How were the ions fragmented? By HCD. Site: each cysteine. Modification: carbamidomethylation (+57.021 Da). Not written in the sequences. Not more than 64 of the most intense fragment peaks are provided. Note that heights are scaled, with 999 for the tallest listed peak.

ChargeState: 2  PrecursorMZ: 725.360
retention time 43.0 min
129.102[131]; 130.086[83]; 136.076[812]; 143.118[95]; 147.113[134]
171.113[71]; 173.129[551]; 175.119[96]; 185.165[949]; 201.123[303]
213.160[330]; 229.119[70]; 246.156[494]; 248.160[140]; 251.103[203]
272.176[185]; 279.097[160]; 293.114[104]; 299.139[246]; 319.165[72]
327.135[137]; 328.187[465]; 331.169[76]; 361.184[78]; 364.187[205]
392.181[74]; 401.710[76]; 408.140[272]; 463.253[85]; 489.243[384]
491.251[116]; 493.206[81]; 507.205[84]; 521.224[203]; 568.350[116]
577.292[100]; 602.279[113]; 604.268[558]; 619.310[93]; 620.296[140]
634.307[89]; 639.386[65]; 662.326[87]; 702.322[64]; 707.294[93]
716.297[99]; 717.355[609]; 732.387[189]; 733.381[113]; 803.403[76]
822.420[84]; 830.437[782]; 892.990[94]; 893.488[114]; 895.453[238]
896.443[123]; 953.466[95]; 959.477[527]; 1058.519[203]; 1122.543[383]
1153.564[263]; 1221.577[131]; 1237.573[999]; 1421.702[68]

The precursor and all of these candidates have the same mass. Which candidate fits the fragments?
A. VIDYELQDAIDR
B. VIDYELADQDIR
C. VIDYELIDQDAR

Select C (VIDYELIDQDAR).

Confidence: 0.90
Assignments: 175.119 y1, 246.156 y2, 361.184 y3, 489.243 y4, 604.268 y5, 717.355 y6, 830.437 y7, 959.477 y8, 1122.543 y9, 1237.573 y10, 213.160 b2, 328.187 b3, 491.251 b4, 620.296 b5, 733.381 b6, 602.279 b5-H2O, 185.165 a2, 463.253 a4, 201.123 int. ID-CO, 229.119 int. ID, 251.103 int. DY-CO, 279.097 int. DY, 293.114 int. YE, 392.181 int. IDY, 408.140 int. DYE, 521.224 int. IDYE, 136.076 Imm-Y